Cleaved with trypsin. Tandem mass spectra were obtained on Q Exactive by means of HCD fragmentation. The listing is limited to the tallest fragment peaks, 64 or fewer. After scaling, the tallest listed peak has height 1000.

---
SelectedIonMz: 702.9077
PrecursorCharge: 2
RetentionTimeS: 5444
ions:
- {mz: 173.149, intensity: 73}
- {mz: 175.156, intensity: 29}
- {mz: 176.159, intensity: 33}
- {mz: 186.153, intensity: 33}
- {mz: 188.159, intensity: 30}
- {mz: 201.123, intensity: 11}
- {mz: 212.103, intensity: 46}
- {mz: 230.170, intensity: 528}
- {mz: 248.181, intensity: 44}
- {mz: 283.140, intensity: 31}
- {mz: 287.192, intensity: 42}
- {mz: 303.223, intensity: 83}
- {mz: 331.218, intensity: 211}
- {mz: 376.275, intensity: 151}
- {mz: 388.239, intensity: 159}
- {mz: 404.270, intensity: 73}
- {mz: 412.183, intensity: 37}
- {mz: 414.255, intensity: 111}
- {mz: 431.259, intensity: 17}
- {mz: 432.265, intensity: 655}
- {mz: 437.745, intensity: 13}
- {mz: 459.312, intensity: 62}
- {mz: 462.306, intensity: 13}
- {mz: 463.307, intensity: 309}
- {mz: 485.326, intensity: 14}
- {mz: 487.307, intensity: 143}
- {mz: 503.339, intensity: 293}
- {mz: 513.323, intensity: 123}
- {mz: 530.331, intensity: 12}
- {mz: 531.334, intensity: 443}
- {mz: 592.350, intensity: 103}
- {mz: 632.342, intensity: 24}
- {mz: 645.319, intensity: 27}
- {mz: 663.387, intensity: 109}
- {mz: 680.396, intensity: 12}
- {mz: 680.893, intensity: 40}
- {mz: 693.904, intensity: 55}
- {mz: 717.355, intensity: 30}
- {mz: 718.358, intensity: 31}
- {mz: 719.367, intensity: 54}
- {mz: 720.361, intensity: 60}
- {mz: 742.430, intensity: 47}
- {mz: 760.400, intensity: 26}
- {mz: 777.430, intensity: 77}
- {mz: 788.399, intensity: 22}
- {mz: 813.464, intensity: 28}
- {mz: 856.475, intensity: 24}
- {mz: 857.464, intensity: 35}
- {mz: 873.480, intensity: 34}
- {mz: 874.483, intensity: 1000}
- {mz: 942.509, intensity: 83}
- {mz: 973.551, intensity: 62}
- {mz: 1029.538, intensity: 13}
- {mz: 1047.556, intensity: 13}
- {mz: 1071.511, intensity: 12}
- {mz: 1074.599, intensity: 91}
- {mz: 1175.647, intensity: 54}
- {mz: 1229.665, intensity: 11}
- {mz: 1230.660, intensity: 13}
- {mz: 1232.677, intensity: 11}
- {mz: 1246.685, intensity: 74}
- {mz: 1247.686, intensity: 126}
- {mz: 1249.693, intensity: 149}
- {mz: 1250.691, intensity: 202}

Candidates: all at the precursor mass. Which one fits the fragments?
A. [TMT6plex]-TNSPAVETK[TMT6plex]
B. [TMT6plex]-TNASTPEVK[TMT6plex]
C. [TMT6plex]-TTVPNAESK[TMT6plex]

It is C, [TMT6plex]-TTVPNAESK[TMT6plex].

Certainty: high
Peak annotations:
- 201.123: internal TV
- 212.103: internal PN
- 230.170: intact tag
- 283.140: internal PNA
- 303.223: a(1)
- 331.218: b(1)
- 376.275: y(1)
- 404.270: a(2)
- 412.183: internal PNAE
- 414.255: b(2)-18
- 432.265: b(2)
- 437.745: y(6)^2+
- 463.307: y(2)
- 503.339: a(3)
- 513.323: b(3)-18
- 531.334: b(3)
- 592.350: y(3)
- 663.387: y(4)
- 693.904: p-18^2+
- 742.430: b(5)
- 760.400: y(5)-17
- 777.430: y(5)
- 813.464: b(6)
- 856.475: y(6)-18
- 857.464: y(6)-17
- 874.483: y(6)
- 942.509: b(7)
- 973.551: y(7)
- 1029.538: b(8)
- 1074.599: y(8)